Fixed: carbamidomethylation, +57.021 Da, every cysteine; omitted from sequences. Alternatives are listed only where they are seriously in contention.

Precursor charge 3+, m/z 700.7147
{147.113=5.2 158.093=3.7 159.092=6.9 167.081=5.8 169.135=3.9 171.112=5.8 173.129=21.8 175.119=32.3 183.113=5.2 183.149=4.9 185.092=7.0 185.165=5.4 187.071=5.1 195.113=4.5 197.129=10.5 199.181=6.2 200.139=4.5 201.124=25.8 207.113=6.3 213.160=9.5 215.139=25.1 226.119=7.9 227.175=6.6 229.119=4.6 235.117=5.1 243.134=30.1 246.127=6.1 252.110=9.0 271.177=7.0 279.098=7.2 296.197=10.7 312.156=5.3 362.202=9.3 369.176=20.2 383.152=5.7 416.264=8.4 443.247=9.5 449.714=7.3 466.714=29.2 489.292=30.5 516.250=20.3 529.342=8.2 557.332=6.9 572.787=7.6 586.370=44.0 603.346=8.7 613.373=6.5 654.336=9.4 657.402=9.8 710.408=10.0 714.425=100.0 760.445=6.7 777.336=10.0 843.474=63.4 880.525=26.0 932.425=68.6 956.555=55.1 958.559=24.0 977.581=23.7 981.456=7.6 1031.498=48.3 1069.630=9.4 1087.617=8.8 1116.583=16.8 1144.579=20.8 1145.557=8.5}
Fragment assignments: 175.119 y1; 416.264 y3; 529.342 y4; 586.370 y5; 657.402 y6; 714.425 y7; 843.474 y8; 956.555 y9; 1069.630 y10; 654.336 b7; 932.425 b9; 466.714 b9^2+; 1031.498 b10; 516.250 b10^2+; 1144.579 b11; 572.787 b11^2+; 158.093 y1-NH3; 271.177 y2-NH3; 1116.583 a11; 167.081 int. PS-H2O; 171.112 int. GL; 185.092 int. PS; 185.165 int. VI-CO; 187.071 int. EG; 199.181 int. IL-CO; 213.160 int. VI; 215.139 int. LE-CO; 226.119 int. QP; 227.175 int. IL; 243.134 int. LE; 279.098 int. YD
ID: GGRQPSAYDVILEGAGLQIR
Match confidence: 99%
Elemental formula: C91H150N28O29
Mass error: +4.7 ppm
Intensity explained: 65%
Species: Mus musculus
Measured neutral mass: 2099.122 Da

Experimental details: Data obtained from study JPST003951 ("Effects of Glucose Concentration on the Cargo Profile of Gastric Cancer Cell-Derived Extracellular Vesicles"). Organism of origin: Mus musculus. Sample conditions: strain: GAN-KP gastric cancer cells; material: extracellular vesicles from conditioned medium. The digest was prepared with trypsin. Acquisition was done on Q Exactive.